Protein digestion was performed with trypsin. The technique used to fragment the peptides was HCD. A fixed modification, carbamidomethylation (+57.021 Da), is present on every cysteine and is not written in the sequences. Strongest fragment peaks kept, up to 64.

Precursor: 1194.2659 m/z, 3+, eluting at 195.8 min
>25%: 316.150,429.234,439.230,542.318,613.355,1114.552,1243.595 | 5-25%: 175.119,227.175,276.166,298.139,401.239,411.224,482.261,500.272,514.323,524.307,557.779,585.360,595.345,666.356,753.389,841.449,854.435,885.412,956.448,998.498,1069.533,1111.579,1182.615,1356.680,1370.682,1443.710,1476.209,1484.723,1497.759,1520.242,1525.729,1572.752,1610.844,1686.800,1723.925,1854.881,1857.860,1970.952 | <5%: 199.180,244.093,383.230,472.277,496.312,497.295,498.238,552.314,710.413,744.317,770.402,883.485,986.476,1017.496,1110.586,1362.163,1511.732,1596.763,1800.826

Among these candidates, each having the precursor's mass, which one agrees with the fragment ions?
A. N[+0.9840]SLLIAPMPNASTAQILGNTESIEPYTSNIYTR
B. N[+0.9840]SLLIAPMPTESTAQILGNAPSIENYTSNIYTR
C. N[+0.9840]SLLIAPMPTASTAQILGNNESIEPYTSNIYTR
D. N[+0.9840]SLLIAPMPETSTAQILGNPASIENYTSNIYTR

Best fit: C
The number of matched b and y ions is 23 for A, 18 for B, 31 for C and 18 for D.

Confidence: confident
Peak assignments: 175.119 -> y1 | 199.180 -> LL-CO internal | 227.175 -> LL internal | 244.093 -> NE internal | 276.166 -> y2 | 298.139 -> b3-H2O | 316.150 -> b3 | 401.239 -> a4 | 411.224 -> b4-H2O | 429.234 -> b4 | 439.230 -> y3 | 498.238 -> PMPTA internal | 514.323 -> a5 | 524.307 -> b5-H2O | 542.318 -> b5 | 552.314 -> y4 | 557.779 -> y9++ | 585.360 -> a6 | 595.345 -> b6-H2O | 613.355 -> b6 | 666.356 -> y5 | 710.413 -> b7 | 753.389 -> y6 | 841.449 -> b8 | 854.435 -> y7 | 1017.496 -> y8 | 1110.586 -> b11 | 1114.552 -> y9 | 1243.595 -> y10 | 1356.680 -> y11 | 1362.163 -> y25-NH3++ | 1370.682 -> y25++ | 1443.710 -> y12 | 1476.209 -> y27-NH3++ | 1484.723 -> y27++ | 1497.759 -> b15 | 1511.732 -> y28-NH3++ | 1520.242 -> y28++ | 1572.752 -> y13 | 1610.844 -> b16 | 1686.800 -> y14 | 1723.925 -> b17 | 1800.826 -> y15 | 1857.860 -> y16 | 1970.952 -> y17